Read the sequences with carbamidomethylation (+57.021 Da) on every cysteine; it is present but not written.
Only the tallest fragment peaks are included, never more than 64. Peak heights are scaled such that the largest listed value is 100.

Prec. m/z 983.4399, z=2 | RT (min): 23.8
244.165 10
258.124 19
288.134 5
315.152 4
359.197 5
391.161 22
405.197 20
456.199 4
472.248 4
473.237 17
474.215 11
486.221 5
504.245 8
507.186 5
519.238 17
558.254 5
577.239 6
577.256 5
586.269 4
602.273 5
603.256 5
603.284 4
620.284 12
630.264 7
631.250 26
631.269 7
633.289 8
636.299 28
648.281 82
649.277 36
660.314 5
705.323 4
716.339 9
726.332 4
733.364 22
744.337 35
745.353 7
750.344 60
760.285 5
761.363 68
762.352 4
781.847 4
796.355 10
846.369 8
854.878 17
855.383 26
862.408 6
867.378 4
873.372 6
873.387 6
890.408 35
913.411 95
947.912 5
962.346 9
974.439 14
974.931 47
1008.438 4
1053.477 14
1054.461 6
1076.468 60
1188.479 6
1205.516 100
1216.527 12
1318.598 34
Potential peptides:
1. AWFNEIEYYNYNDPK (very high)
Formula: C93H120N20O28
Monoisotopic mass: 1964.8581 Da
Precursor mass error: +3.6 ppm
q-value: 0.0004
Precursor neutral mass: 1964.865 Da
Fragment matches:
244.165  y2
258.124  b2
359.197  y3
391.161  internal-FNE
405.197  b3
473.237  y4
486.221  internal-NEIE
504.245  internal-FNEI
507.186  internal-NYND
519.238  b4
577.239  internal-WFNE
603.256  y9^2
620.284  a5
630.264  b5-H2O
631.250  b5-NH3
636.299  y5
648.281  b5
733.364  a6
744.337  b6-NH3
750.344  y6
761.363  b6
846.369  y13-NH3^2
854.878  y13^2
855.383  y13^2+i
862.408  a7
873.372  b7-NH3
890.408  b7
913.411  y7
947.912  y14^2
974.439  precursor-H2O^2
974.931  precursor-NH3^2
1053.477  b8
1076.468  y8
1188.479  y9-NH3
1205.516  y9
1216.527  b9
1318.598  y10

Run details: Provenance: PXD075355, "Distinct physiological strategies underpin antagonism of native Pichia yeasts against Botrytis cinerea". The study covers Pichia kudriavzevii and Pichia kluyveri. The study examines the physiological strategies by which native Pichia yeasts antagonise the grey mould fungus Botrytis cinerea. Proteomes of Pichia kluyveri and Pichia kudriavzevii grown in mono-culture were profiled by label-free proteomics; only one run per species is deposited here. Recorded for this sample: material: cells from culture; treatment: mono-culture. The enzyme used for digestion was trypsin. The peptides were measured on timsTOF Pro.